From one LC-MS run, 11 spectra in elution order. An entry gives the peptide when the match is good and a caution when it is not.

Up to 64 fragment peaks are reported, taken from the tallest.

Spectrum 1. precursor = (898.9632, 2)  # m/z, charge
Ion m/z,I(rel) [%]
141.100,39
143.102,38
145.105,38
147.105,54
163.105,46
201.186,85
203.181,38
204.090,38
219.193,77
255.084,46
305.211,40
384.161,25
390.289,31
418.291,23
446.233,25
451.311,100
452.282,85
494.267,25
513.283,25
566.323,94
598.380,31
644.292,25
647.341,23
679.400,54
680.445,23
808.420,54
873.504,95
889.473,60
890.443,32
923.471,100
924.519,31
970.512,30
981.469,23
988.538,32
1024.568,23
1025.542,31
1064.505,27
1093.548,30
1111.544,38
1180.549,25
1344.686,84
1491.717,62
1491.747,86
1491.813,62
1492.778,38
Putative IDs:
1. [iTRAQ8plex]-FNLEDTSSFK[iTRAQ8plex] selected as M+1, 99%
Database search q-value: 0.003
Fragment annotation: 305.211 -> cleaved tag | 451.311 -> y1 | 452.282 -> b1 | 566.323 -> b2 | 598.380 -> y2 | 679.400 -> b3 | 873.504 -> y5 | 889.473 -> p-H2O^2 | 923.471 -> b5 | 970.512 -> y6-H2O | 988.538 -> y6 | 1093.548 -> b7-H2O | 1111.544 -> b7 | 1180.549 -> b8-H2O | 1344.686 -> y9

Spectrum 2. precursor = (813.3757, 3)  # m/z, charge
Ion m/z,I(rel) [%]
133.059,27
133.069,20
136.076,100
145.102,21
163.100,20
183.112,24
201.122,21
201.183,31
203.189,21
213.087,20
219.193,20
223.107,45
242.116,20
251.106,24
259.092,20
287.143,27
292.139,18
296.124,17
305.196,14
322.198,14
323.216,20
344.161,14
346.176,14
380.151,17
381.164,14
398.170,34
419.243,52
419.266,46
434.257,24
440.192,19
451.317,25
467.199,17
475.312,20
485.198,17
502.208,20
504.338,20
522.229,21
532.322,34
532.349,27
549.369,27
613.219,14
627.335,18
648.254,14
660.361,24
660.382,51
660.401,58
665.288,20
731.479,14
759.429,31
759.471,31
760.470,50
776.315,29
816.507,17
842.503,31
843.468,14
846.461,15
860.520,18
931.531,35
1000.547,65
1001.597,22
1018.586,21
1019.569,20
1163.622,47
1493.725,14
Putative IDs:
1. [iTRAQ8plex]-NLQVTASYPDGQSYQVSYN, 85%
Precursor error: -26.7 ppm
Fragment annotation: 133.059 -> y1 | 136.076 -> immonium Y | 296.124 -> y2 | 398.170 -> PDGQ internal | 485.198 -> PDGQS internal | 504.338 -> a2 | 532.349 -> b2 | 660.401 -> b3 | 731.479 -> a4 | 759.471 -> b4 | 842.503 -> b5-H2O | 860.520 -> b5 | 1018.586 -> b7 | 1163.622 -> b8-H2O

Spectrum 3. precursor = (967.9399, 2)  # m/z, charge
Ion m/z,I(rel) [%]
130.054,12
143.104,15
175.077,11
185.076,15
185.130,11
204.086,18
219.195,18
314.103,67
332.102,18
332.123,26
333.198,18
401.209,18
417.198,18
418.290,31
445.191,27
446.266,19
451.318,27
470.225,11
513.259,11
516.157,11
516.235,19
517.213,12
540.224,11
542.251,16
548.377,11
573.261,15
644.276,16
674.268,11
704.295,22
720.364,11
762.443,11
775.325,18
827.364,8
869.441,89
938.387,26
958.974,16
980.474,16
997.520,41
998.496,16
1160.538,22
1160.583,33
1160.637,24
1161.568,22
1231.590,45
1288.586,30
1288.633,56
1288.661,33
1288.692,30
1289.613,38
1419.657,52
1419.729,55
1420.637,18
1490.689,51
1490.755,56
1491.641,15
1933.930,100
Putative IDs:
1. DSEIAMGAYQPYYLSAR, 99%
Precursor error: -11.8 ppm; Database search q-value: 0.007
Fragment annotation: 314.103 -> b3-H2O | 417.198 -> a4 | 445.191 -> b4 | 446.266 -> y4 | 516.235 -> b5 | 704.295 -> b7 | 775.325 -> b8 | 869.441 -> y7 | 938.387 -> b9 | 980.474 -> y8-NH3 | 997.520 -> y8 | 1160.583 -> y9 | 1231.590 -> y10 | 1288.633 -> y11 | 1419.657 -> y12 | 1490.689 -> y13

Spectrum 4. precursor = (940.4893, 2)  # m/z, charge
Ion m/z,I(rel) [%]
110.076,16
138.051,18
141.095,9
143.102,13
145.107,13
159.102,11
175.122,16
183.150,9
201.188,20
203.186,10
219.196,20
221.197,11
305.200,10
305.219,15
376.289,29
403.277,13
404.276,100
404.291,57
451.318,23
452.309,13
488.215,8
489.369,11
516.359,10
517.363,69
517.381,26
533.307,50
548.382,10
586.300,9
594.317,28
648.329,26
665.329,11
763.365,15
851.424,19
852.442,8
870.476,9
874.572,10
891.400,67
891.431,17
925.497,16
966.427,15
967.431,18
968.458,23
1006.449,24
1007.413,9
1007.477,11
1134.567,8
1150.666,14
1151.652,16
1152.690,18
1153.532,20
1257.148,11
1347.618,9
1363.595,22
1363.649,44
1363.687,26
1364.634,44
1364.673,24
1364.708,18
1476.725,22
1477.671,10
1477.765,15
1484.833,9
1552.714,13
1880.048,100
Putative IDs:
1. [iTRAQ8plex]-VIPIFNEN[Deamidated]DAVSTR, 85%
2. [iTRAQ8plex]-VIPIFN[Deamidated]ENDAVSTR, 15%
Precursor error: -18.8 ppm
Fragment annotation (best match): 175.122 -> y1 | 376.289 -> a1 | 404.276 -> b1 | 489.369 -> a2 | 517.363 -> b2 | 533.307 -> y5 | 648.329 -> y6 | 763.365 -> y7 | 874.572 -> b5 | 1006.449 -> y9 | 1153.532 -> y10 | 1363.649 -> y12 | 1476.725 -> y13

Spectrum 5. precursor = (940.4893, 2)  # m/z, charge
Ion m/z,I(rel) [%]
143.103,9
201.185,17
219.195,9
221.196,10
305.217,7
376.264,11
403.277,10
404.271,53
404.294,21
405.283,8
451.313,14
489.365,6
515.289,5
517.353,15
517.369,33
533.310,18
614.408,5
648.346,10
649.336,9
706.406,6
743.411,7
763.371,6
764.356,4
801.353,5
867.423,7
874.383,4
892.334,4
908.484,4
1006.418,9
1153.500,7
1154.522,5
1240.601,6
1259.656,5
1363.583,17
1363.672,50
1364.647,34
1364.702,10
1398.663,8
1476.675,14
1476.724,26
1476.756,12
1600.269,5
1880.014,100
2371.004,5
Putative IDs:
1. [iTRAQ8plex]-VIPIFNEN[Deamidated]DAVSTR, 70%
Fragment annotation: 305.217 -> cleaved tag | 489.365 -> a2 | 515.289 -> y5-H2O | 517.369 -> b2 | 533.310 -> y5 | 614.408 -> b3 | 648.346 -> y6 | 763.371 -> y7 | 874.383 -> y8-H2O | 1153.500 -> y10 | 1363.672 -> y12 | 1476.724 -> y13 | 1880.014 -> p

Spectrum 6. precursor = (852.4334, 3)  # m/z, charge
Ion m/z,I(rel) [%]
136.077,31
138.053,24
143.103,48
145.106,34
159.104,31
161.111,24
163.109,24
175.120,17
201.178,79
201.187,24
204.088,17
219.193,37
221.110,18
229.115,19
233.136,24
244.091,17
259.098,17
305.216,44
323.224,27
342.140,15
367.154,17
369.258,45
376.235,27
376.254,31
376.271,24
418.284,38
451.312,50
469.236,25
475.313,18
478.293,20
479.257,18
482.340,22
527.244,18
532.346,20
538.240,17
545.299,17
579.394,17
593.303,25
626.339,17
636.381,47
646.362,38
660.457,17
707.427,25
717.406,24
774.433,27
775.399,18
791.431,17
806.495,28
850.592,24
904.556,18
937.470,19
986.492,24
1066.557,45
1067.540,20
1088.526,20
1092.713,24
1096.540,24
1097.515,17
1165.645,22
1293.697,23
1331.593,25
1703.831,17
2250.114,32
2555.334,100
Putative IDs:
1. [iTRAQ8plex]-K[iTRAQ8plex]LIEMDETEYTDVFGR selected as M+1, 55%
Fragment annotation: 136.077 -> immonium Y | 175.120 -> y1 | 369.258 -> b1^2 | 482.340 -> b3^2 | 593.303 -> y5 | 850.592 -> b2 | 1092.713 -> b4 | 1331.593 -> y11

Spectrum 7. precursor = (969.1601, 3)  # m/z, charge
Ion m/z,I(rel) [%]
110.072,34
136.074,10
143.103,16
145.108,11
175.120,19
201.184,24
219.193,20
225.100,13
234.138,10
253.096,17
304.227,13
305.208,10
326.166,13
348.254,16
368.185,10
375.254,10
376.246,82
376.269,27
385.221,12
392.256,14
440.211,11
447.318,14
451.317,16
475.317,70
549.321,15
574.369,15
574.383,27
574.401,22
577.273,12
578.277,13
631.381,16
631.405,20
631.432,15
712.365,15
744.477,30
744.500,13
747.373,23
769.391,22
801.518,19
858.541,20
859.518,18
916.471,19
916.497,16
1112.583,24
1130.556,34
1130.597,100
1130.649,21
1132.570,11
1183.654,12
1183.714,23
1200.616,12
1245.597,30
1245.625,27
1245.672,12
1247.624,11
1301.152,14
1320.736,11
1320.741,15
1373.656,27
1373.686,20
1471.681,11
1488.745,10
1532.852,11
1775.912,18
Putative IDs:
1. [iTRAQ8plex]-AVVGIGGPLDHPDQN[Deamidated]TLFGYFNIR, 99%
Precursor error: -16.9 ppm
Fragment annotation: 110.072 -> immonium H | 136.074 -> immonium Y | 175.120 -> y1 | 348.254 -> a1 | 376.246 -> b1 | 385.221 -> y3-NH3 | 447.318 -> a2 | 475.317 -> b2 | 549.321 -> y4 | 574.383 -> b3 | 631.405 -> b4 | 712.365 -> y5 | 744.500 -> b5 | 769.391 -> y6 | 801.518 -> b6 | 858.541 -> b7 | 916.471 -> y7 | 1112.583 -> y9-H2O | 1130.597 -> y9 | 1183.714 -> b10 | 1245.625 -> y10 | 1301.152 -> b22-NH3^2 | 1320.741 -> b11 | 1373.686 -> y11 | 1471.681 -> y12-NH3 | 1532.852 -> b13 | 1775.912 -> b15

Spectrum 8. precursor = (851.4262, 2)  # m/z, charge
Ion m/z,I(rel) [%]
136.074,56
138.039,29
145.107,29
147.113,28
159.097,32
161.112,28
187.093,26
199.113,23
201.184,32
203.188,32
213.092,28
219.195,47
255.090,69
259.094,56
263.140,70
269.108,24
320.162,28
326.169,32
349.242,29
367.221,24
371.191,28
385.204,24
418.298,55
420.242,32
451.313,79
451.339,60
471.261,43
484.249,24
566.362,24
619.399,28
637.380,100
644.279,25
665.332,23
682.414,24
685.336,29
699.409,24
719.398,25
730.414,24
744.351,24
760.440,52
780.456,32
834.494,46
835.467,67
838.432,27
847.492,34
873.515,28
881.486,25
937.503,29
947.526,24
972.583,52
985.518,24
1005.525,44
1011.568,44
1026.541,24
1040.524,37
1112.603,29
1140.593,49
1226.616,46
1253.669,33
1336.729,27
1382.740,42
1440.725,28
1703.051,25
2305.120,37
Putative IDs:
1. [iTRAQ8plex]-LTYTLDEIEGPF, 90%
Precursor error: -25.7 ppm; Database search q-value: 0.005
Fragment annotation: 136.074 -> immonium Y | 263.140 -> y2 | 320.162 -> y3 | 418.298 -> b1 | 682.414 -> b3 | 1011.568 -> b6 | 1382.740 -> b9

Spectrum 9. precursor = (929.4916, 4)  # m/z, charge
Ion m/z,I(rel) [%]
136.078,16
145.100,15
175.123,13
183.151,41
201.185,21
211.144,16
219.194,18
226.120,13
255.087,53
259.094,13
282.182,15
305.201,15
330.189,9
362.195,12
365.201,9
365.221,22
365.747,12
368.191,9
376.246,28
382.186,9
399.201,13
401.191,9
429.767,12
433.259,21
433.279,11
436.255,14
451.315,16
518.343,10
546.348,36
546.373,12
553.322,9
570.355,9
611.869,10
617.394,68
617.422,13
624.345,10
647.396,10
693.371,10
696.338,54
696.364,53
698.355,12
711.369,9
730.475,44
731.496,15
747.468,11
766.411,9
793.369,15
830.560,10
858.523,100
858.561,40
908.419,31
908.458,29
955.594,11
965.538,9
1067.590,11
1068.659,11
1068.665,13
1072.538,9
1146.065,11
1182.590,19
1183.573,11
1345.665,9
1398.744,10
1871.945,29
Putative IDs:
1. [iTRAQ8plex]-AGLALQPIATALFANSPFTEGK[iTRAQ8plex]PN[Deamidated]GFVSMR, 90%
Precursor error: -18.6 ppm; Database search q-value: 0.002
Fragment annotation: 376.246 -> b1 | 433.279 -> b2 | 546.348 -> b3 | 617.394 -> b4 | 696.338 -> y6 | 730.475 -> b5 | 793.369 -> y7-H2O | 858.523 -> b6 | 908.419 -> y8 | 955.594 -> b7 | 1068.665 -> b8 | 1072.538 -> y17^2 | 1146.065 -> y18^2 | 1871.945 -> y14

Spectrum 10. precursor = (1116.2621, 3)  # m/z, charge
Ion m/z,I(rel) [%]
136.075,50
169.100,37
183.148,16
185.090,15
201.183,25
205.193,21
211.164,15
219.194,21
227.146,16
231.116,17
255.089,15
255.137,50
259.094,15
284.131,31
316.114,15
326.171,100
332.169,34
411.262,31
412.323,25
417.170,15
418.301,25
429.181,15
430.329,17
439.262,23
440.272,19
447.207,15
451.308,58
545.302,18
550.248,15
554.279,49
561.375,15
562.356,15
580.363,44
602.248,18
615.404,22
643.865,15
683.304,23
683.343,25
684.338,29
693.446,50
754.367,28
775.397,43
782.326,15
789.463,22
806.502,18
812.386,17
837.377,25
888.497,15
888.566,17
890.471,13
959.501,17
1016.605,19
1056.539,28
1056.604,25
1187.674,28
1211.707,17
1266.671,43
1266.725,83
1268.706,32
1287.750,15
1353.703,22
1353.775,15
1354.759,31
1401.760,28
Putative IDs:
1. [iTRAQ8plex]-LGSGIGVQGNVDPAYLFSPLPALTEEIQR selected as M+1, 65%
Fragment annotation: 136.075 -> immonium Y | 418.301 -> b1 | 545.302 -> y4 | 562.356 -> b3 | 775.397 -> y6 | 789.463 -> b6 | 959.501 -> y8 | 1016.605 -> b8 | 1056.604 -> b9-NH3 | 1187.674 -> b10 | 1266.725 -> y11 | 1268.706 -> b11-H2O | 1401.760 -> b12

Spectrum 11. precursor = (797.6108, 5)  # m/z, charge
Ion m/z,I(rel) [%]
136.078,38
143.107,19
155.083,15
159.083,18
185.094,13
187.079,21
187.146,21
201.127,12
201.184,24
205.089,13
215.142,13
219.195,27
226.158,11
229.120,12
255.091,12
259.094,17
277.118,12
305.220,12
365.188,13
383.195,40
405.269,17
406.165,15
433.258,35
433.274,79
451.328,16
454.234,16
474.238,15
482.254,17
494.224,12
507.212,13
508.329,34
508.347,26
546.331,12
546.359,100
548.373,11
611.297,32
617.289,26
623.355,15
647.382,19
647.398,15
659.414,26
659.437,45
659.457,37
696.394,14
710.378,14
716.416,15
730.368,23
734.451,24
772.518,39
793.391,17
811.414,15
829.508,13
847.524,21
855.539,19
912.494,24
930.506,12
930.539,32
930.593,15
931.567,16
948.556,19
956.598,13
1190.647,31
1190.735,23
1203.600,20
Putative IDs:
1. [iTRAQ8plex]-QLLLTTPGLGEYISGSILFEETLYQSTTDGK[iTRAQ8plex] selected as M+1, 85%
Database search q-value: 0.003
Fragment annotation: 136.078 -> immonium Y | 405.269 -> a1 | 433.274 -> b1 | 508.347 -> y2 | 546.359 -> b2 | 617.289 -> PGLGEY internal | 623.355 -> y3 | 659.437 -> b3 | 772.518 -> b4 | 912.494 -> y6 | 956.598 -> b6-H2O | 1203.600 -> y8

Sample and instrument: Material from Arachis hypogaea was analysed. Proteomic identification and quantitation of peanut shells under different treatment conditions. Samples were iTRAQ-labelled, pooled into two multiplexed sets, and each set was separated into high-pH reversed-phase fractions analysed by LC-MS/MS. The peptides result from digestion with trypsin. Acquired on TripleTOF 5600.